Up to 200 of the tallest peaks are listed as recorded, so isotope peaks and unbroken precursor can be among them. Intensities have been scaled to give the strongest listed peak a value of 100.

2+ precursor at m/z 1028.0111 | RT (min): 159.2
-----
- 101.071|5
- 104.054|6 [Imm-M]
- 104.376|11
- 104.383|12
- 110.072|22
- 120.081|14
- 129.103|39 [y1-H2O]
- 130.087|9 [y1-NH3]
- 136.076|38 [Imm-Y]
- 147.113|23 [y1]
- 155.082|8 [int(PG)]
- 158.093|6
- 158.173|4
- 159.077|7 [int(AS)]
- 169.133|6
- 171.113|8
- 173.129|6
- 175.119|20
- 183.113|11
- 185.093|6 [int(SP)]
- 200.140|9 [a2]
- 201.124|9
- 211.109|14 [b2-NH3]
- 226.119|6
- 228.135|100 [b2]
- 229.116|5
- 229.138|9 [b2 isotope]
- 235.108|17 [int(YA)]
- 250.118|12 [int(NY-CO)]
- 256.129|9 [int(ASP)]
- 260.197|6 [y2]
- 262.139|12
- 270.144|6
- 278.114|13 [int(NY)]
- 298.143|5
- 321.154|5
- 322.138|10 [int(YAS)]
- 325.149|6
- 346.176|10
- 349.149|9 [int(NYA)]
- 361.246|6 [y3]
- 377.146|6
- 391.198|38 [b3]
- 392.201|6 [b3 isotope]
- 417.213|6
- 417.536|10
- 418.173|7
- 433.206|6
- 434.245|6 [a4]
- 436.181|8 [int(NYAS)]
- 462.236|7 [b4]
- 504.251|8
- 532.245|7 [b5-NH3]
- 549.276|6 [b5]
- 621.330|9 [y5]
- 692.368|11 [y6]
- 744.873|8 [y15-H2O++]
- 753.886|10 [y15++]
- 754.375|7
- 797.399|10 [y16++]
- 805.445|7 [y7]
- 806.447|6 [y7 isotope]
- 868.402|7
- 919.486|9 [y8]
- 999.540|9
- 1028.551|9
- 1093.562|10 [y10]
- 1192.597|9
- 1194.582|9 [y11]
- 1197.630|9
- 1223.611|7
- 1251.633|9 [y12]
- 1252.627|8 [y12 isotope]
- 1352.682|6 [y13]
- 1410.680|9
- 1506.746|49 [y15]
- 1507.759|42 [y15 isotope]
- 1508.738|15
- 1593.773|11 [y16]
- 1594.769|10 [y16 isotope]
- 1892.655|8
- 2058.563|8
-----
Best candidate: LNYASPGTGTSSNLAMETLK
Probability: 99%
Theoretical neutral mass: 2053.9990 Da | Precursor error: +4.2 ppm | Explained intensity: 66% | Protein match: Tripartite tricarboxylate transporter family receptor (L490_4593, A0ABR4RK83) | Location: 155-174 | Species: Bordetella bronchiseptica | Precursor neutral mass: 2054.008 Da | Order not fixed by the main ion series: L1-N2, P6-G7, M16-E17

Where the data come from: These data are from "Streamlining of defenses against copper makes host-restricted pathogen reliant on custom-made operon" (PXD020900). This one is from Bordetella bronchiseptica. The sample: material: cells; medium: Stainer-Scholte medium. Protease: trypsin. Recorded on Q Exactive.